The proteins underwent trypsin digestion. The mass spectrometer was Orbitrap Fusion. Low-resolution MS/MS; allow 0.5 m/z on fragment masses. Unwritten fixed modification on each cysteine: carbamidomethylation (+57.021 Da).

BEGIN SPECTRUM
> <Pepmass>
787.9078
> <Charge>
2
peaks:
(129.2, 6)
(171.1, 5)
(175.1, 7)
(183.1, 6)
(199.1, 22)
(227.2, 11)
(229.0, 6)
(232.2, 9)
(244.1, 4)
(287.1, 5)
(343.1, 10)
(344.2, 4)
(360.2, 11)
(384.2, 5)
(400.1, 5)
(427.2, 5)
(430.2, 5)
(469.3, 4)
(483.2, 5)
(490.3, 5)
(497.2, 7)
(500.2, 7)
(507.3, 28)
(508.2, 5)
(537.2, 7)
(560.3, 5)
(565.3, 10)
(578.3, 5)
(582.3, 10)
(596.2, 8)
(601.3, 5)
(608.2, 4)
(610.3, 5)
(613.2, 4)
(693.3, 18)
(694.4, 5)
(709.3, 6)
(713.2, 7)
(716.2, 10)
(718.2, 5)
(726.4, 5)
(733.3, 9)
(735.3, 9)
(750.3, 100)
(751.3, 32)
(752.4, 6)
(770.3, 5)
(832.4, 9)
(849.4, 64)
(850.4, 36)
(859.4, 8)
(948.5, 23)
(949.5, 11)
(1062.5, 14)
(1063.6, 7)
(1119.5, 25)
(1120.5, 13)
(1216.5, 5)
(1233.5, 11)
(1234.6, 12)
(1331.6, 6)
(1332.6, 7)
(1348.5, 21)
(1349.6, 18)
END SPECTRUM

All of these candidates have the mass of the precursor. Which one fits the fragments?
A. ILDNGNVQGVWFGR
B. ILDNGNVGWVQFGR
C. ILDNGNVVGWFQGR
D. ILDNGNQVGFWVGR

ILDNGNVVGWFQGR (C).

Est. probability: 0.99
Fragment ions: y1 at 175.1, a2 at 199.1, b2 at 227.2, y2 at 232.2, y3-NH3 at 343.1, y3 at 360.2, y4-NH3 at 490.3, y4 at 507.3, y4 13C at 508.2, y10²⁺ at 560.3, b6-NH3 at 610.3, y5 at 693.3, y5 13C at 694.4, b7-NH3 at 709.3, b7 at 726.4, y6-NH3 at 733.3, y6 at 750.3, y6 13C at 751.3, y7-NH3 at 832.4, y7 at 849.4, y7 13C at 850.4, y8 at 948.5, y8 13C at 949.5, y9 at 1062.5, y9 13C at 1063.6, y10 at 1119.5, y10 13C at 1120.5, y11-NH3 at 1216.5, y11 at 1233.5, y12-NH3 at 1331.6, y12 at 1348.5, y12 13C at 1349.6